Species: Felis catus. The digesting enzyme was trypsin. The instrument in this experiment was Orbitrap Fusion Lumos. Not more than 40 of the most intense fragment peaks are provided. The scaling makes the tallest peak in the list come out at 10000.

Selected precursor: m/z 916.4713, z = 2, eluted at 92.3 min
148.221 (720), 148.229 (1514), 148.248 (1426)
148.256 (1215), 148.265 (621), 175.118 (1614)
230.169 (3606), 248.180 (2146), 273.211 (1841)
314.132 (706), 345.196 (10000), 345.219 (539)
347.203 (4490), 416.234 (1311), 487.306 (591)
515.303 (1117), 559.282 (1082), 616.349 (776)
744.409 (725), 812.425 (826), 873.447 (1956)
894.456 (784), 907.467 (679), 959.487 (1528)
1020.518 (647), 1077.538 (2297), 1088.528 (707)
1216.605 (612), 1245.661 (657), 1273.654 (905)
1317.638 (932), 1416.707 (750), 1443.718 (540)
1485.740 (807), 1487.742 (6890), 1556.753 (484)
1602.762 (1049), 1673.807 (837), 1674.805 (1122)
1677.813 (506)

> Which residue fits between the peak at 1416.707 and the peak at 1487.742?
Spacing 71.035 -> alanine (A), residue mass 71.037.

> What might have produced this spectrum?
[TMT6plex]-N[Deamidated]AVTQEFGPVPDTAR, firm, 99%

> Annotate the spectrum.
175.118 [y1] | 230.169 [tag ion] | 314.132 [PDT internal] | 345.196 [b1] | 347.203 [y3] | 416.234 [b2] | 487.306 [a3] | 515.303 [b3] | 559.282 [y5] | 616.349 [b4] | 744.409 [b5] | 812.425 [y8] | 873.447 [b6] | 907.467 [p-H2O 2+] | 959.487 [y9] | 1020.518 [b7] | 1077.538 [b8] | 1088.528 [y10] | 1216.605 [y11] | 1245.661 [a10] | 1273.654 [b10] | 1317.638 [y12] | 1416.707 [y13] | 1485.740 [b12] | 1487.742 [y14]